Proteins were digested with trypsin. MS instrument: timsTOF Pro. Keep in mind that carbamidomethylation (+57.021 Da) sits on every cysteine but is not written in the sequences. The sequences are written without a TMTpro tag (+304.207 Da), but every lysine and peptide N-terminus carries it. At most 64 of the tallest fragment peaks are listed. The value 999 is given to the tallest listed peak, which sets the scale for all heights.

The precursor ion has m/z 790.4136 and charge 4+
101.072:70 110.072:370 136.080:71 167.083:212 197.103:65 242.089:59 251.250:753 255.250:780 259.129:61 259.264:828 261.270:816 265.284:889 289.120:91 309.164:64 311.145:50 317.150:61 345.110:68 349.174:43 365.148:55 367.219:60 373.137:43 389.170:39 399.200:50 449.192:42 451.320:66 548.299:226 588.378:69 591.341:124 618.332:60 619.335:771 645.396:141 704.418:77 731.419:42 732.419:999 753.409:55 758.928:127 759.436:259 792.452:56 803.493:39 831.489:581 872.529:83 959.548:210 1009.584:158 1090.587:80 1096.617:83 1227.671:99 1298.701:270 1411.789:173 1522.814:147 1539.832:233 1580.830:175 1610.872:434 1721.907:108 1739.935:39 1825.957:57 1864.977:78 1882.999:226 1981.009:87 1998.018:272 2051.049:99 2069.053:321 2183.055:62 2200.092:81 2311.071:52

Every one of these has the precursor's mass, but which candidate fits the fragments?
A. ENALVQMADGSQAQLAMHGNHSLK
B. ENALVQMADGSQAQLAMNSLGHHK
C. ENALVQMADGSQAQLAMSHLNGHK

Candidate C: ENALVQMADGSQAQLAMSHLNGHK. Matching b and y ions: 18 for A, 19 for B and 23 for C.

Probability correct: 0.99
Fragment matches: y1 = 451.32, y2 = 588.38, y3 = 645.40, y4 = 759.44, y5 = 872.53, y6 = 1009.58, y7 = 1096.62, y8 = 1227.67, y9 = 1298.70, y10 = 1411.79, y11 = 1539.83, y12 = 1610.87, y14 = 1825.96, y15 = 1883.00, y16 = 1998.02, y17 = 2069.05, y18 = 2200.09, b2 = 548.30, b3 = 619.34, b4 = 732.42, b5 = 831.49, b6 = 959.55, b7 = 1090.59, y11-NH3 = 1522.81, y13-NH3 = 1721.91, y15-H2O = 1864.98, y17-H2O = 2051.05, y18-NH3 = 2183.06, a3 = 591.34, a5 = 803.49, Q immonium = 101.07, H immonium = 110.07